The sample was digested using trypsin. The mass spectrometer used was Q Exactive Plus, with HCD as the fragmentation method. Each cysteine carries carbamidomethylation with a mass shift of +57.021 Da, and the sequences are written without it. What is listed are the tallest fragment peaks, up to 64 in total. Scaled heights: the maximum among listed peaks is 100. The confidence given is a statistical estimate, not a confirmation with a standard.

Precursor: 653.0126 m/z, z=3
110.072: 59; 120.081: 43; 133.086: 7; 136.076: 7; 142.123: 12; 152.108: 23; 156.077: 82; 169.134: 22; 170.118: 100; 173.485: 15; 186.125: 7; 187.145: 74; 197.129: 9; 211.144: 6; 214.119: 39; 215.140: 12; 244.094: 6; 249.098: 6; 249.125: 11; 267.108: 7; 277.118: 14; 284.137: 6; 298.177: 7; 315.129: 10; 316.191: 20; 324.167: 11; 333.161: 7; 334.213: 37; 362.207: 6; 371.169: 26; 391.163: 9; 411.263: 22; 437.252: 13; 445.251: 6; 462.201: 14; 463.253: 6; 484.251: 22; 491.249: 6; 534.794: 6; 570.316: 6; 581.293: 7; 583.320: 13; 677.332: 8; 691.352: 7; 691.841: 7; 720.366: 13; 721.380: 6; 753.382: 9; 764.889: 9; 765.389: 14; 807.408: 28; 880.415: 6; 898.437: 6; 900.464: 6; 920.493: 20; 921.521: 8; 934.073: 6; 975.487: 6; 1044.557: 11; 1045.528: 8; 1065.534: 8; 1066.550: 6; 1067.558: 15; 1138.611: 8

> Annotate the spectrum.
156.077 -> y(1) +H; 284.137 -> y(2) +Q; 371.169 -> y(3) +S; 484.251 -> y(4) +I; 583.320 -> y(5) +V; 720.366 -> y(6) +H; 807.408 -> y(7) +S; 920.493 -> y(8) +L; 1067.558 -> y(9) +F; 1138.611 -> y(10) +A; 691.352 -> y(12)^2+ +EN; 764.889 -> y(13)^2+ +F; 215.140 -> b(2) +IT; 267.108 -> y(2)-17; 197.129 -> b(2)-18; 411.263 -> b(3)-18; 187.145 -> a(2); 244.094 -> int(EN); 249.125 -> int(FE-28); 277.118 -> int(FE); 298.177 -> int(TK(hib)-18); 315.129 -> int(ENA); 316.191 -> int(TK(hib)); 324.167 -> int(SHV); 334.213 -> int(K(hib)F-28); 362.207 -> int(K(hib)F); 391.163 -> int(FEN); 437.252 -> int(LSHV); 462.201 -> int(FENA); 463.253 -> int(TK(hib)F); 491.249 -> int(K(hib)FE); 110.072 -> immonium H; 120.081 -> immonium F; 765.389 -> y(13)^2+ iso1

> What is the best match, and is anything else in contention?
#1 ITK(hib)FENAFLSHVISQH [probable, 90%]

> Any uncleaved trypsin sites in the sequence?
No, none.

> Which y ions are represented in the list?
y1, y2, y3, y4, y5, y6, y7, y8, y9, y10, y12 and y13.